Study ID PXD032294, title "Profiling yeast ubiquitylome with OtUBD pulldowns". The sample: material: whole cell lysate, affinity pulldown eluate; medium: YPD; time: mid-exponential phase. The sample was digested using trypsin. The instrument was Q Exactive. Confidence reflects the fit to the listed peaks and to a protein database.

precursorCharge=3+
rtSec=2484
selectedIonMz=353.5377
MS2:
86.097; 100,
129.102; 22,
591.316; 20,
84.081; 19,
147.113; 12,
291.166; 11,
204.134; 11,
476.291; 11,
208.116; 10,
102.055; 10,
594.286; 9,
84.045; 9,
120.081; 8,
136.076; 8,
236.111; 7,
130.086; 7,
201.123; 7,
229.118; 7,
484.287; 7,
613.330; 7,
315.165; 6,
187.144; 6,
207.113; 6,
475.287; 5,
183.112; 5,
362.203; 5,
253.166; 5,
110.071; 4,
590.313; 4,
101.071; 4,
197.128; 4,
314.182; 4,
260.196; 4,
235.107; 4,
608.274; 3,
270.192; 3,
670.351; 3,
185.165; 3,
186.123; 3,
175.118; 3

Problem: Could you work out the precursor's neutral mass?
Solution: Neutral mass = 3 × (m/z − 1.00728) = 1057.591 Da.

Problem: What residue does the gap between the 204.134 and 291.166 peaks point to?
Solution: Gap of 87.032 observed, consistent with residue mass 87.032 for serine (S).

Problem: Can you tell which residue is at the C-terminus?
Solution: It is lysine (K).

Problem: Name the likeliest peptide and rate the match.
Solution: LFKEHLSGK
Certainty: 0.99

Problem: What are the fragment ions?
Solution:
| m/z | ion |
|---|---|
| 147.113 | y1 |
| 204.134 | y2 |
| 291.166 | y3 |
| 670.351 | y6 |
| 129.102 | y1-H2O |
| 130.086 | y1-NH3 |
| 186.123 | b3-H2O^2+ |
| 183.112 | internal-LS-H2O |
| 201.123 | internal-LS |
| 84.045 | Imm-E-H2O |
| 84.081 | Imm-K-NH3 |
| 86.097 | Imm-L/I |
| 102.055 | Imm-E |
| 110.071 | Imm-H |
| 120.081 | Imm-F |

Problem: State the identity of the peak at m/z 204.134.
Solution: The ion y2 gives the peak at m/z 204.134; it corresponds to the last 2 residues (GK), charge 1+.

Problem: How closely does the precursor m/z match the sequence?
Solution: Compared with the calculated m/z (353.5380), the error amounts to -0.7 ppm.

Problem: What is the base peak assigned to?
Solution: At m/z 86.097: Imm-L/I, corresponding to the immonium ion of leucine or isoleucine.